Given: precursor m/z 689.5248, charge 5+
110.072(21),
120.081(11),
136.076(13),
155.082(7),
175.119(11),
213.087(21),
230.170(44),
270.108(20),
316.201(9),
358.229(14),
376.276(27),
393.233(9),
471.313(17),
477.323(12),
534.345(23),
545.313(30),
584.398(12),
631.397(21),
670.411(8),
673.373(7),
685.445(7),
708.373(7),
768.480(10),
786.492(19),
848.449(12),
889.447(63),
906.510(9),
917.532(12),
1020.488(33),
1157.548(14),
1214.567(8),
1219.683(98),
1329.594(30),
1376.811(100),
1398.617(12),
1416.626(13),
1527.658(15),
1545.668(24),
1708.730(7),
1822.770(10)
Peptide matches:
- (tmt)-SLDQTDMHGDSEYNIMFGPDIC(cam)GPGTK(tmt) (0.99)
Chemical formula: C141[13C]8H229N35[15N]2O50S3; Calculated monoisotopic mass: 3442.5885 Da; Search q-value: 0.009; Protein match: Calreticulin (CALR, P27797); Residues: 116-142; Organism: Homo sapiens; Termini: one end was not made by the enzyme
Fragment annotation:
mz,ion
110.072,immonium H
120.081,immonium F
136.076,immonium Y
155.082,GP internal
213.087,PD internal
230.170,whole tag
270.108,GPD internal
316.201,y4^2
376.276,y1
477.323,y2
534.345,y3
545.313,b3
631.397,y4
670.411,y5-H2O
673.373,b4
848.449,y6
889.447,b6
1020.488,b7
1157.548,b8
1214.567,b9
1329.594,b10
1398.617,b11-H2O
1416.626,b11
1527.658,b12-H2O
1545.668,b12
1708.730,b13
1822.770,b14

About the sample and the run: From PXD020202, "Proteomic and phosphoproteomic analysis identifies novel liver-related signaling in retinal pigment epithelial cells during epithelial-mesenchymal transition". Organism(s): Homo sapiens. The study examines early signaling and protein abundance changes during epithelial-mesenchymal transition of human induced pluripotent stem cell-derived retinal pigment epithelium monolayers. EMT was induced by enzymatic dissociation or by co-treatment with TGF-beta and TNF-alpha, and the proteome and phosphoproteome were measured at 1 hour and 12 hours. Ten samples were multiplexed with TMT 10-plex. Urea lysis, reduction/alkylation, trypsin digestion, TMT 10-plex labelling, high-pH reversed-phase fractionation (24 global, 12 Fe3+-IMAC phospho fractions), nano C18 LC on Q Exactive, data-dependent HCD top 12. The sample: strain: hiPSC-derived retinal pigment epithelium (from IMR-90 fibroblast iPSCs); material: cells. Proteins were cut into peptides with trypsin. The experiment used Q Exactive as its mass spectrometer. Processing: isotope clusters collapsed and converted to charge 1; other peaks left as measured.